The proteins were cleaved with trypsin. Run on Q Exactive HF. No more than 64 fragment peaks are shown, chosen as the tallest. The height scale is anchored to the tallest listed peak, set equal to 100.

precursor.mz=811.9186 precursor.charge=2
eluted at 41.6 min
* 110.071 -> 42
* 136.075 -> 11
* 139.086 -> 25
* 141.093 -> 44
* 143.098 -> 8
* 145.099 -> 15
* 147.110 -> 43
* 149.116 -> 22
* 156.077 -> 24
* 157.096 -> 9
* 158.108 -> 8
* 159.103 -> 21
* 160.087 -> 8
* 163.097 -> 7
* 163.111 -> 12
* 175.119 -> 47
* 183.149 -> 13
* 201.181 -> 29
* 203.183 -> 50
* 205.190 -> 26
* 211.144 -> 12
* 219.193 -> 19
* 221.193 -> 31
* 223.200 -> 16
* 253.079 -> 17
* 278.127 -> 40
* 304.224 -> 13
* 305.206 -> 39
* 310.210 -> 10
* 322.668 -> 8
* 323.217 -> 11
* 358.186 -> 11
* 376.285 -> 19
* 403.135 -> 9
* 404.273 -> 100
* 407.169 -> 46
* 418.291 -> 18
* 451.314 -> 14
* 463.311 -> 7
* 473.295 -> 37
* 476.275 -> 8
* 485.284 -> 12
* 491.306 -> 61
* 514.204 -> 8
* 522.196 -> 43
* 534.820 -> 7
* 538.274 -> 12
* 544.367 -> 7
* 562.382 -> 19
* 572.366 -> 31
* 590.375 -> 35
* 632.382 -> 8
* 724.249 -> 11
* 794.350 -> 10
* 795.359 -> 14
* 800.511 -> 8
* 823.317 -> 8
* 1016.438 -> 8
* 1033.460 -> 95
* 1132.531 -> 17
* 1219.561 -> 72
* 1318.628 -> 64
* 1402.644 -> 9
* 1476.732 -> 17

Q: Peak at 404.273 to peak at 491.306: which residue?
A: The spacing of 87.033 matches serine (S), whose residue mass is 87.032.

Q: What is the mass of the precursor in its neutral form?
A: 1621.823 Da, where the mass equals 2 times (m/z − 1.00728).

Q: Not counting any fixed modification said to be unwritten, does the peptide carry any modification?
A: Yes, this peptide carries an iTRAQ 8-plex tag on the N-terminus.

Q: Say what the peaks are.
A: 175.119 [y1 +R], 278.127 [y2 +C], 407.169 [y3 +E], 522.196 [y4 +D], 724.249 [y6 +SD], 823.317 [y7 +V], 1033.460 [y9 +PI], 1132.531 [y10 +V], 1219.561 [y11 +S], 404.273 [b1 +(+304.21)-V], 491.306 [b2 +S], 590.375 [b3 +V], 800.511 [b5 +PI], 1016.438 [y9-17], 473.295 [b2-18], 572.366 [b3-18], 376.285 [a1], 463.311 [a2], 562.382 [a3], 183.149 [internal-PI-28], 211.144 [internal-PI], 310.210 [internal-VPI]

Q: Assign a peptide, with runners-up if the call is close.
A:
1. (+304.21)-VSVPIVSDDECR - almost certain, 99%

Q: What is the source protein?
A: Trypsinogen 2 (C7M84_012950, A0A3R7M136), residues 182 to 193 (not unique: other genes encoding it, 7).